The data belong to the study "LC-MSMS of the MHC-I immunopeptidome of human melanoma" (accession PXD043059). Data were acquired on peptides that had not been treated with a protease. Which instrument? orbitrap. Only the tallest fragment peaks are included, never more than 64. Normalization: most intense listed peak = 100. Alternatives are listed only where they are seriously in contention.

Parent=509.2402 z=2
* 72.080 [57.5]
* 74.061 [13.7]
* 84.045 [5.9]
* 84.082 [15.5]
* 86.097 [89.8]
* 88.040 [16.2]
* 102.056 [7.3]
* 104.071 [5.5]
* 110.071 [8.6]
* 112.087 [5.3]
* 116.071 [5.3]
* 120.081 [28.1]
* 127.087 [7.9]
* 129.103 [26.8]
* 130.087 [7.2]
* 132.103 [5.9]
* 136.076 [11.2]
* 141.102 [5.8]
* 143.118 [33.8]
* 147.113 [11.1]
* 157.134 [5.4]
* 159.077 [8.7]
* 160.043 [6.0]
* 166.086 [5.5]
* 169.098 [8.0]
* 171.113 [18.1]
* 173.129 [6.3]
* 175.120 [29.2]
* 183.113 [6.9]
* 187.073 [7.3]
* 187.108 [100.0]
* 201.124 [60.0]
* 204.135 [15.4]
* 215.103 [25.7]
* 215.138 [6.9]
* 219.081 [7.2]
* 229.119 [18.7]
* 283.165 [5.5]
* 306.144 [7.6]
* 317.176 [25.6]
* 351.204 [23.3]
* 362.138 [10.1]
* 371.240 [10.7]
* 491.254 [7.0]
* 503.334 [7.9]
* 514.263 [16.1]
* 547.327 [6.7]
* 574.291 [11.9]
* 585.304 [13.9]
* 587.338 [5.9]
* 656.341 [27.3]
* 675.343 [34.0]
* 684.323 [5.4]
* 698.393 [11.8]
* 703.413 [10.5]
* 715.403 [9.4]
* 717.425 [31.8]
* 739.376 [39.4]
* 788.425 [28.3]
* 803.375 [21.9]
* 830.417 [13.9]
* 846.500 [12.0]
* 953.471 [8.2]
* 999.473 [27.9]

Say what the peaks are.
147.11 [y1]; 204.14 [y2]; 351.20 [y3]; 514.26 [y4]; 585.30 [y5]; 656.34 [y6]; 803.38 [y7]; 215.10 [b2]; 362.14 [b3]; 129.10 [y1-H2O]; 130.09 [y1-NH3]; 739.38 [y7-CH4SO]; 88.04 [a1]; 187.11 [a2]; 306.14 [AAY internal]; 72.08 [immonium V]; 84.08 [immonium K-NH3]; 120.08 [immonium F]; 136.08 [immonium Y]

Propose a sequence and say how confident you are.
  DVM[+15.9949]AAYFGK - 99%

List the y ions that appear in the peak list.
y1, y2, y3, y4, y5, y6 and y7.

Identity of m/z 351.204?
mz=351.204; ion=y3; description=the last 3 residues (FGK), charge 1+